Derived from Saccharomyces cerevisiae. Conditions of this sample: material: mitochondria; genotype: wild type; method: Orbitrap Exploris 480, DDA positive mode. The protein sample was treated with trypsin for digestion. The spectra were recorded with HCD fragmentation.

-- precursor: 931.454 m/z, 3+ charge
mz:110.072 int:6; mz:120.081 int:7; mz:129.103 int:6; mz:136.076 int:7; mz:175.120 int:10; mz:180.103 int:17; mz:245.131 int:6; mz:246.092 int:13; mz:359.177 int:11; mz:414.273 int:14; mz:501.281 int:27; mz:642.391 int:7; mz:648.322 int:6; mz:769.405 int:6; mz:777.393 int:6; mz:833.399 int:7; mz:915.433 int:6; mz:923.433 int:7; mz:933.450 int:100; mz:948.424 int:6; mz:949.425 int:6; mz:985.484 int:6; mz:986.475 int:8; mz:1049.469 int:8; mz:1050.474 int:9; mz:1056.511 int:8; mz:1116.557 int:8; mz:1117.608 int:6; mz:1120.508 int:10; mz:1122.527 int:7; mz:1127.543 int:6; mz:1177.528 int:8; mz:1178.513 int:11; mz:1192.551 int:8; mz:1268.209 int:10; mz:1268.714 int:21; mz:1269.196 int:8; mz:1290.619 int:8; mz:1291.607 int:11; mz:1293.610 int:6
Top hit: NMITGAAQM[+15.9949]DGAIIVVAATDGQM[+15.9949]PQTR (fairly high)
PTMs: oxidation on M9 and oxidation on M23
Explained intensity: 31%
Bonds covered: 10 of 26
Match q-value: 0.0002
Protein: Elongation factor Tu, mitochondrial (TUF1, P02992)
Residues: 127-153
Neutral mass: 2791.340 Da
Residues the ladder does not order: N1-M2, T4-V15, V16-A17, G21-Q22, P24-T26
Assigned peaks: 175.120 [y1], 246.092 [b2], 359.177 [b3], 501.281 [y4], 648.322 [y5], 769.405 [y7-CH4SO], 833.399 [y7], 948.424 [y8], 949.425 [y8 isotope], 1049.469 [y9], 1050.474 [y9 isotope], 1056.511 [y10-CH4SO], 1120.508 [y10], 1127.543 [y11-CH4SO], 1290.619 [y12]